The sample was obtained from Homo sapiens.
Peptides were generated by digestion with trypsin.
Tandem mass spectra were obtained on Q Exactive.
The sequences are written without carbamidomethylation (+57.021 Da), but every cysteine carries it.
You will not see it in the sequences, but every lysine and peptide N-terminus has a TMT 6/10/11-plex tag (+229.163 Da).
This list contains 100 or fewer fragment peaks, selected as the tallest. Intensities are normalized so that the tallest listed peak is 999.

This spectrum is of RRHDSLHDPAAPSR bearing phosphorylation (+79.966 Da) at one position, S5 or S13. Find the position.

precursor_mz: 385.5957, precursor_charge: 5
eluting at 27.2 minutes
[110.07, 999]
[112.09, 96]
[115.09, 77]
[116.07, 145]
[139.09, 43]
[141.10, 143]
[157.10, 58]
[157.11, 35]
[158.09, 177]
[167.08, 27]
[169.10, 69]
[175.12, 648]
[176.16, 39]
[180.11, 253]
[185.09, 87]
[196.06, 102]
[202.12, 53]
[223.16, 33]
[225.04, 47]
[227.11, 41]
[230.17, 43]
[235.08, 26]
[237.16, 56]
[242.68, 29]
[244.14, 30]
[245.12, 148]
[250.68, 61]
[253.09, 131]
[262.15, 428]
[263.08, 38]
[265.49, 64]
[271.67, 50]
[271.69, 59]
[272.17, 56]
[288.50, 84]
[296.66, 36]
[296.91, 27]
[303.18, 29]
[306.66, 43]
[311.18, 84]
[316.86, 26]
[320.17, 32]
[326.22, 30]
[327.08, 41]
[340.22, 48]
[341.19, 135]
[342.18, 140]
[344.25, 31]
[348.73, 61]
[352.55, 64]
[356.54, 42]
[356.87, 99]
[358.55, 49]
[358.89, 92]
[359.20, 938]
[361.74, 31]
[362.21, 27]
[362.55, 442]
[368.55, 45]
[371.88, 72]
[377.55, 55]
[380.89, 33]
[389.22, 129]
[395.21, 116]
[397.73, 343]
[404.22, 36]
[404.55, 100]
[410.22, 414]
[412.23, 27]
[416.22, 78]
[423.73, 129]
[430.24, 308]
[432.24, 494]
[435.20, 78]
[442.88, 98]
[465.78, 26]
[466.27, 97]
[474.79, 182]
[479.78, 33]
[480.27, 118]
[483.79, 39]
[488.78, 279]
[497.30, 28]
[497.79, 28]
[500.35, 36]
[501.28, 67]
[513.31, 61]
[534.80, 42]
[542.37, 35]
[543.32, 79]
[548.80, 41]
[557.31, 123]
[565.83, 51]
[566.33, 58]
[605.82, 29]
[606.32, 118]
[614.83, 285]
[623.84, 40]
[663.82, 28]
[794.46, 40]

Ion evidence (y(2) at 262.15, y(3) at 359.20 and y(4) at 430.24) fits S5, not S13. S5 is the site: RRHDS(ph)LHDPAAPSR.

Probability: 99%
Annotated peaks: 110.07 immonium H; 359.20 y(3); 175.12 y(1); 432.24 b(5)-98^2; 262.15 y(2); 397.73 b(4)^2; 430.24 y(4); 614.83 b(8)-98^2; 488.78 b(6)-98^2; 180.11 y(3)^2; 158.09 y(1)-17; 245.12 y(2)-17; 141.10 int PA-28; 342.18 y(3)-17; 341.19 y(3)-18; 253.09 int HD; 389.22 b(4)-17^2; 557.31 b(7)-98^2; 442.88 b(8)^3; 112.09 immonium R-17; 185.09 int PS; 169.10 int PA; 501.28 y(5); 265.49 b(4)^3; 271.69 b(2)^2; 157.10 int PS-28; 340.22 b(3)^2; 230.17 whole tag; 794.46 b(4); 542.37 b(2); 157.11 y(1)-18; 244.14 y(2)-18; 663.82 b(8)^2; 167.08 int PS-18; 412.23 y(4)-18